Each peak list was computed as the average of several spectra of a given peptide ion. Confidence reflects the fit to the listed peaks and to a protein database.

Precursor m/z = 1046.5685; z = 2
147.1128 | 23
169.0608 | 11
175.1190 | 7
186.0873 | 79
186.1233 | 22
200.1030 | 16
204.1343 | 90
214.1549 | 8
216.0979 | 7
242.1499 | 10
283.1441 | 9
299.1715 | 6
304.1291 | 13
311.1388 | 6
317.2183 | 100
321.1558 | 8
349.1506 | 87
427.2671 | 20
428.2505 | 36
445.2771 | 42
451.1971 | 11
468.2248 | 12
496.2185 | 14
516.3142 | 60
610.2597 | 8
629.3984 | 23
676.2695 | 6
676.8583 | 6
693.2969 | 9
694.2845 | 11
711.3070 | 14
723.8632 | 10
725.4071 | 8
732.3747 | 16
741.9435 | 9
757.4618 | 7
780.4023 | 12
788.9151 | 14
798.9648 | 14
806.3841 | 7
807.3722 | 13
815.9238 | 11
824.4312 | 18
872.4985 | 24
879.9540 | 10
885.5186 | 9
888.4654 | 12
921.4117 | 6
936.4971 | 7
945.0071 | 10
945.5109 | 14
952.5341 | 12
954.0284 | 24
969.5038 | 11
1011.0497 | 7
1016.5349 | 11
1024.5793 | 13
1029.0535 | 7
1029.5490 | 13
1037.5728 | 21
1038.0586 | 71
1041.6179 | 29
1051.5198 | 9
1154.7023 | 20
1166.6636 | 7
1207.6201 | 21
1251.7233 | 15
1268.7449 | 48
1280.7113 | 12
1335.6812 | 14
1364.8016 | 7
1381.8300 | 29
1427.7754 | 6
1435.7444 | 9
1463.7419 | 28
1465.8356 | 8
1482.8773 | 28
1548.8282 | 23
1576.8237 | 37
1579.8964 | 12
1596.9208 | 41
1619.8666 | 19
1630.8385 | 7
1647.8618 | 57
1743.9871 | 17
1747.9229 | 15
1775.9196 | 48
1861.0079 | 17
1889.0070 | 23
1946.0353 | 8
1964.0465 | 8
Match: ANYFNTLNLRQQLAQLGK
Chance of being right: 99%
Mods: none; Formula: C93H150N28O27; Calculated monoisotopic mass: 2091.1225 Da; Bonds covered: 17 of 17; From protein: Ketol-acid reductoisomerase (NADP(+)) (ilvC, P05793); Position in protein: 2-19; Taxon: Escherichia coli; Residues the ladder does not order: none
Peaks accounted for: y1 = 147.1128, b2-NH3 = 169.0608, b2 = 186.0873, y2-H2O = 186.1233, internal AQ = 200.1030, y2 = 204.1343, internal QL-CO = 214.1549, internal NT = 216.0979, internal QL = 242.1499, internal YF-CO = 283.1441, internal QLG = 299.1715, internal YF = 311.1388, y3 = 317.2183, a3 = 321.1558, b3 = 349.1506, y4-H2O = 427.2671, y4-NH3 = 428.2505, y4 = 445.2771, a4 = 468.2248, b4 = 496.2185, y5 = 516.3142, b5 = 610.2597, y6 = 629.3984, b6-H2O = 693.2969, b6-NH3 = 694.2845, b6 = 711.3070, b12-NH3^2 = 723.8632, b12^2 = 732.3747, y13^2 = 741.9435, y7 = 757.4618, b13-NH3^2 = 780.4023, b13^2 = 788.9151, y14^2 = 798.9648, b7-H2O = 806.3841, b7-NH3 = 807.3722, b14-NH3^2 = 815.9238, b14^2 = 824.4312, y15^2 = 872.4985, b15-NH3^2 = 879.9540, y8 = 885.5186, b15^2 = 888.4654, b8-NH3 = 921.4117, b16-NH3^2 = 936.4971, b16^2 = 945.0071, y16-NH3^2 = 945.5109, y16^2 = 954.0284, y17^2 = 1011.0497, precursor-H2O^2 = 1037.5728, precursor-NH3^2 = 1038.0586, y9 = 1041.6179, b9 = 1051.5198, y10 = 1154.7023, b10 = 1207.6201, y11-NH3 = 1251.7233, y11 = 1268.7449, b11 = 1335.6812, y12-NH3 = 1364.8016, y12 = 1381.8300, a12 = 1435.7444, b12 = 1463.7419, y13 = 1482.8773, a13 = 1548.8282, b13 = 1576.8237, y14-NH3 = 1579.8964, y14 = 1596.9208, a14 = 1619.8666, b14-NH3 = 1630.8385, b14 = 1647.8618, y15 = 1743.9871, a15 = 1747.9229, b15 = 1775.9196, a16 = 1861.0079, b16 = 1889.0070, b17 = 1946.0353

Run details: In terms of species, the sample is from Escherichia coli. Fragmented using HCD.